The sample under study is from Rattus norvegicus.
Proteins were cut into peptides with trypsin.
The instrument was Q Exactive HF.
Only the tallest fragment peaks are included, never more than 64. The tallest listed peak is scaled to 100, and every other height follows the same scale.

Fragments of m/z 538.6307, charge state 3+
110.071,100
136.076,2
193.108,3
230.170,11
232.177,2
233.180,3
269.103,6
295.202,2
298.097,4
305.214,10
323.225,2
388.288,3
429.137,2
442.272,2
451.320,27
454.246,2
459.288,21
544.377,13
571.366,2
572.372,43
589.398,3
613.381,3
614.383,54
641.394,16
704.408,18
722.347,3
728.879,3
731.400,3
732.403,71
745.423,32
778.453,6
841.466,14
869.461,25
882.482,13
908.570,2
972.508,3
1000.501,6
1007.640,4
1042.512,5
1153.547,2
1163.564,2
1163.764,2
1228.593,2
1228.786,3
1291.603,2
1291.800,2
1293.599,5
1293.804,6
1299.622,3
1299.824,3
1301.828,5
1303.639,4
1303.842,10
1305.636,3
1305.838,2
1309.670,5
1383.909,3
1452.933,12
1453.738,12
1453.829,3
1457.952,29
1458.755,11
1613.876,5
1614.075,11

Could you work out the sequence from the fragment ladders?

Precursor m/z = 538.6307, charge = 3+, neutral mass = 1612.870 Da.

y series (read from the C-terminus; start 19.018, water plus a proton):
y1 451.320: +432.302 = K(+304.21)
y2 614.383: +163.063 = Y
y3 745.423: +131.040 = M
y4 882.482: +137.059 = H
y5 1042.512: +160.030 = C(+57.02)
Interval from the last y ion to the full peptide (MH+): 571.37 = an open gap

Stepping through the b ions from the N-terminus, beginning from a proton (1.007):
b2 459.288: +458.281 = a gap, perhaps G + P, after taking off the terminal +304.21
b3 572.372: +113.084 = L/I
b4 732.403: +160.031 = C(+57.02)
b5 869.461: +137.058 = H
b6 1000.501: +131.040 = M
b7 1163.564: +163.063 = Y
Gap from the last b ion to MH+ - H2O: 432.30 = K(+304.21)

From these steps alone: [458.281]LC[Carbamidomethyl]HMYK[TMTpro]. Each L may be isoleucine.

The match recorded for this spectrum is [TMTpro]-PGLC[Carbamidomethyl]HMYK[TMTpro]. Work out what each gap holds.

458.281: [TMTpro]-PG, 458.281 by calculation
Calculated mass 1612.871 Da; observed 1612.870 Da.

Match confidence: 99%
Annotated peaks: H immonium 110.071, Y immonium 136.076, internal-C[Carbamidomethyl]H 298.097, tag ion 305.214, internal-C[Carbamidomethyl]HM 429.137, y1 451.320, b2 459.288, a3 544.377, b3 572.372, y2 614.383, a4 704.408, b4 732.403, y3 745.423, a5 841.466, b5 869.461, y4 882.482, a6 972.508, b6 1000.501, y5 1042.512, b7 1163.564, parent 1613.876